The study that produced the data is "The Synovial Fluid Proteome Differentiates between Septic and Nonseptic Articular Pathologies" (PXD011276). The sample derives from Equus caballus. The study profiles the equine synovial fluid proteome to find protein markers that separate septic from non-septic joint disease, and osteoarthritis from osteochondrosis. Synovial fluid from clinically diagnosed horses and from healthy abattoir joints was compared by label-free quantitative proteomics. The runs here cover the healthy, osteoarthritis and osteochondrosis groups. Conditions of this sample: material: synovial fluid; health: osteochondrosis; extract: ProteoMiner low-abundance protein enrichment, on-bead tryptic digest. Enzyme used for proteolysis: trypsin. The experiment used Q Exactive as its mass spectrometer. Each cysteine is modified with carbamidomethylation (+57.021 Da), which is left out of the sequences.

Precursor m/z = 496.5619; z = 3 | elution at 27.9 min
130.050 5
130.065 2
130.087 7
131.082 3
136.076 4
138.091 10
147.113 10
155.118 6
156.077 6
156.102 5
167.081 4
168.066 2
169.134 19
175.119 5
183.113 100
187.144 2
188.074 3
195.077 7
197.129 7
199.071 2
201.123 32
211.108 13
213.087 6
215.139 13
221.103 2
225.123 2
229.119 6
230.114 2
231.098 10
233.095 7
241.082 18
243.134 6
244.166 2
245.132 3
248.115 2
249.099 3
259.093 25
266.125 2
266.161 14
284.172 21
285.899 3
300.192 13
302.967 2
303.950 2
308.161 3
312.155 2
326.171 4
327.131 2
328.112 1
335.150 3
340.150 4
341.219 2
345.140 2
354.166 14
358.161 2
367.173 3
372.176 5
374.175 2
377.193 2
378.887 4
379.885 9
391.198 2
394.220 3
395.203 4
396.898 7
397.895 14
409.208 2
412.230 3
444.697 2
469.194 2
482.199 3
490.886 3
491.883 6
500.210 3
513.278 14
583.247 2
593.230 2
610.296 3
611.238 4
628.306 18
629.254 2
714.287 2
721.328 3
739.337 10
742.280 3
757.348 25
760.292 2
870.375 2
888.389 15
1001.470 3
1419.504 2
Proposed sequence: EVEELMEDTQHK
Probability correct: 99%
Competing matches: none in contention
Modified residues: none | Chemical formula: C61H98N16O25S | Calculated monoisotopic mass: 1486.6610 Da | Error: +1.9 ppm | Explained intensity: 39% | Bond coverage: 10 of 11 | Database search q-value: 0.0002 | Species: Equus caballus
Ion assignments: 147.11 y1 | 284.17 y2 | 412.23 y3 | 513.28 y4 | 628.31 y5 | 757.35 y6 | 888.39 y7 | 444.70 y7++ | 1001.47 y8 | 229.12 b2 | 358.16 b3 | 130.09 y1-NH3 | 266.16 y2-H2O | 394.22 y3-H2O | 395.20 y3-NH3 | 610.30 y5-H2O | 739.34 y6-H2O | 870.38 y7-H2O | 211.11 b2-H2O | 340.15 b3-H2O | 469.19 b4-H2O | 201.12 a2 | 490.89 parent-NH3+++ | 327.13 DTQ-H2O internal | 345.14 DTQ internal | 354.17 EEL-H2O internal | 367.17 TQH internal | 372.18 EEL internal | 374.18 ELM internal | 482.20 DTQH internal